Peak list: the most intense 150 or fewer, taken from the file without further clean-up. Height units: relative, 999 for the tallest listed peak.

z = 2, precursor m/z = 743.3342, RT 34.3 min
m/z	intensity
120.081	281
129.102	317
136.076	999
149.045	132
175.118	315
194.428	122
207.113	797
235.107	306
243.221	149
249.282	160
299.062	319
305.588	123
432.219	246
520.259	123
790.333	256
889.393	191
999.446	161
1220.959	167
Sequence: YASFQVENDQER, 0.90
Modifications: none | Theoretical neutral mass: 1484.6532 Da | Share of listed intensity explained: 69% | Backbone bonds with an ion: 5 of 11 | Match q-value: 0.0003
Annotation: 120.081 imm F, 136.076 imm Y, 175.118 y1, 207.113 a2, 235.107 b2, 432.219 y3, 790.333 y6, 889.393 y7, 999.446 y8-H2O

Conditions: The material is from Homo sapiens. The study examines how protein kinase C stimulation by phorbol ester (PMA) drives differentiation of the MO3.13 human oligodendroglial cell line, using label-free shotgun proteomics. Only untreated control runs are present in this set. Sample details: strain: MO3.13 oligodendroglial cell line; material: cells; treatment: untreated control; medium: DMEM high glucose with 10% FBS. The peptides come from proteins digested with trypsin. Peptides were fragmented with HCD and the spectra were recorded on Q Exactive.